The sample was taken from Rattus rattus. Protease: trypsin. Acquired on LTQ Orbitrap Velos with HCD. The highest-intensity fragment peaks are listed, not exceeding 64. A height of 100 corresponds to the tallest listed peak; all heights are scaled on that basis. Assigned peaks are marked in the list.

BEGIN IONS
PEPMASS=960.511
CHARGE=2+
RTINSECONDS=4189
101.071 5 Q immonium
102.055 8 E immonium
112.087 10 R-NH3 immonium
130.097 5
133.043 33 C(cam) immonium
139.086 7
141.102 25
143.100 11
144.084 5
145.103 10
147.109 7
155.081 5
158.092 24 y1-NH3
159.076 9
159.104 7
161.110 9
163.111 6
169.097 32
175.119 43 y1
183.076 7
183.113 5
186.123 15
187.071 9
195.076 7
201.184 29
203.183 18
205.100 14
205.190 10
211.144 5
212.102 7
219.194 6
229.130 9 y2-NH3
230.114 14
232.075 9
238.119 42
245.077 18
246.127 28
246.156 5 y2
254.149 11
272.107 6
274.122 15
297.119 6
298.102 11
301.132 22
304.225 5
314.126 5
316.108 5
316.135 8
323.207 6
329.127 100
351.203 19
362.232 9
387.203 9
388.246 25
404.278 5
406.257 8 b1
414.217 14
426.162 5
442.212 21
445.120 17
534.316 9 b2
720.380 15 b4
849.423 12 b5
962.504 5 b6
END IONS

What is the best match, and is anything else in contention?
1) (itraq8)-TQADELPAC(cam)LLSAAR, secure

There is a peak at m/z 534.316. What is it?
Peak m/z 534.316 -> b2: the first 2 residues (TQ), charge 1+.

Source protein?
Serine/threonine-protein kinase A-Raf (Araf, P14056, Rattus norvegicus), residues 587 to 601.

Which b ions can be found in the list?
b1, b2, b4, b5 and b6.

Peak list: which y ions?
y1 and y2.